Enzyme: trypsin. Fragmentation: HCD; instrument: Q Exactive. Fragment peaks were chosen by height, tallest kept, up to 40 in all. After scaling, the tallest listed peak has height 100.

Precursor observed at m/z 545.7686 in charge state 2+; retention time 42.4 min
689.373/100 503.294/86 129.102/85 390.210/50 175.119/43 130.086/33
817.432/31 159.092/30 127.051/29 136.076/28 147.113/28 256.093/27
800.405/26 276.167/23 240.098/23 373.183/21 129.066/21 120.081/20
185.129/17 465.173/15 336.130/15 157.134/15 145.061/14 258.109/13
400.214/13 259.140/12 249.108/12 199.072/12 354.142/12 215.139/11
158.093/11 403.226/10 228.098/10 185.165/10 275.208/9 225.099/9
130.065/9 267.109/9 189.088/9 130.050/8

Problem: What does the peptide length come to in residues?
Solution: 9 residues.

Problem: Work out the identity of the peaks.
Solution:
| m/z | ion |
|---|---|
| 127.051 | b2-H2O |
| 145.061 | b2 |
| 158.093 | y1-NH3 |
| 159.092 | Imm-W |
| 175.119 | y1 |
| 240.098 | int. EQ-H2O |
| 256.093 | b3-H2O |
| 258.109 | int. EQ |
| 259.140 | y2-NH3 |
| 276.167 | y2 |
| 373.183 | y3-NH3 |
| 390.210 | y3 |
| 400.214 | y6-H2O^2 |
| 503.294 | y4 |
| 689.373 | y5 |
| 800.405 | y6-NH3 |
| 817.432 | y6 |

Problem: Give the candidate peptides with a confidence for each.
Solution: GSEQWLNTR
Chance of being right: 0.99
Competing matches: n/a

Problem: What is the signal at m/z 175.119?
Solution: The ion at m/z 175.119 is y1, corresponding to the last residue (R), charge 1+.

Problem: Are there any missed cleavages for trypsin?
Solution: Missed sites: 0.

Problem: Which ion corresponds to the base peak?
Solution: At m/z 689.373: y5, corresponding to the last 5 residues (WLNTR), charge 1+.

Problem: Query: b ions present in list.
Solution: b2.